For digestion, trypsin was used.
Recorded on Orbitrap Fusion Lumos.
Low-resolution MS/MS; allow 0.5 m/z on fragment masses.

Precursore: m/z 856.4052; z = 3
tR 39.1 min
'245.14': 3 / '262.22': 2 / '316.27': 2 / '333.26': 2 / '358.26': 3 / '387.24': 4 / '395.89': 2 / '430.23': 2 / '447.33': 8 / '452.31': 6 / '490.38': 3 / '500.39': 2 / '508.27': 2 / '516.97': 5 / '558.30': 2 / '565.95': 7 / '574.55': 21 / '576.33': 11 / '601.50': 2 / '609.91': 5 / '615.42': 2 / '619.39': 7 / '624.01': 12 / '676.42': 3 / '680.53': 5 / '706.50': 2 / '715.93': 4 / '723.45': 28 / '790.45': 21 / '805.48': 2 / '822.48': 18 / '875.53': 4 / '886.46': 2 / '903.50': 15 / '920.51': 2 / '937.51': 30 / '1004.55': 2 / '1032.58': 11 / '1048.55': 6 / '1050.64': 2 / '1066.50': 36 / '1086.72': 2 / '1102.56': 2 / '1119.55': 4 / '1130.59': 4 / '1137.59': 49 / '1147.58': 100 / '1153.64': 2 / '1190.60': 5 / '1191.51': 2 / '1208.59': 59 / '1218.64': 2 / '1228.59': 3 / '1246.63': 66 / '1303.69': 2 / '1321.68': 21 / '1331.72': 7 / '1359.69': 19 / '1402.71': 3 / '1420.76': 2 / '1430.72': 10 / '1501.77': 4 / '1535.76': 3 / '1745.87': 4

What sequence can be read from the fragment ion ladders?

Precursor m/z = 856.4052, charge = 3+, neutral mass = 2566.194 Da.

y series, read from the C-terminus, starting from water plus a proton (19.018):
y2 262.22: +243.20 = a gap, perhaps D + K/Q, or E + N, or G + W, or R + S
y3 333.26: +71.04 = A
y4 447.33: +114.07 = N
y5 576.33: +129.00 = E
y6 723.45: +147.12 = F
y7 822.48: +99.03 = V
y8 937.51: +115.03 = D
y9 1066.50: +128.99 = E
y10 1137.59: +71.09 = A
y11 1208.59: +71.00 = A
y12 1321.68: +113.09 = L/I
y13 1420.76: +99.08 = V
y14 1535.76: +115.00 = D
From the end of the y ladder to the whole peptide (MH+): 1031.44 = an unresolved gap

Series: b; read from: N-terminus; start: a proton (1.007):
b? 490.38: +489.37 = an unresolved gap
b? 619.39: +129.01 = E
b? 676.42: +57.03 = G
b? 790.45: +114.03 = N
b? 903.50: +113.05 = L/I
b? 1032.58: +129.08 = E
b? 1147.58: +115.00 = D
b? 1246.63: +99.05 = V
b? 1359.69: +113.06 = L/I
b? 1430.72: +71.03 = A
b? 1501.77: +71.05 = A
b? 1745.87: +244.10 = a gap, perhaps D + E, or F + P, or L/I + M, or M(+15.99) + P

So far the sequence reads <gap 489.37>EGNLEDVLAAEDVFENA<gap 243.20>, with masses in place of the unread parts. Each L may be isoleucine.

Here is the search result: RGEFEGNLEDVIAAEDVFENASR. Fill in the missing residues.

The gap of 489.37 is RGEF, calculated 489.234.
The gap of 243.20 is SR, calculated 243.133.
Its calculated mass is 2566.194 Da, and the precursor gives 2566.194.

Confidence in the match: 0.99
Peak annotations: 1147.58 (b10+), 1246.63 (b11+), 1208.59 (y11+), 1137.59 (y10+), 1066.50 (y9+), 937.51 (y8+), 723.45 (y6+), 1321.68 (y12+), 574.55 (b10++), 790.45 (b7+), 1359.69 (b12+), 822.48 (y7+), 903.50 (b8+), 624.01 (b11++), 1032.58 (b9+), 576.33 (y5+), 1430.72 (b13+), 447.33 (y4+), 619.39 (b5+), 1048.55 (y9-H2O+), 452.31 (b8++), 1190.60 (y11-H2O+), 516.97 (b9++), 680.53 (b12++), 715.93 (b13++), 1501.77 (b14+), 1745.87 (b16+), 875.53 (a8+), 1130.59 (b10-NH3+), 1535.76 (y14+), 245.14 (y2-NH3+), 676.42 (b6+), 490.38 (b4+), 1228.59 (b11-H2O+), 920.51 (y8-NH3+), 262.22 (y2+), 395.89 (b7++), 316.27 (y3-NH3+), 1420.76 (y13+), 1191.51 (y11-H2O+ 13C), 333.26 (y3+)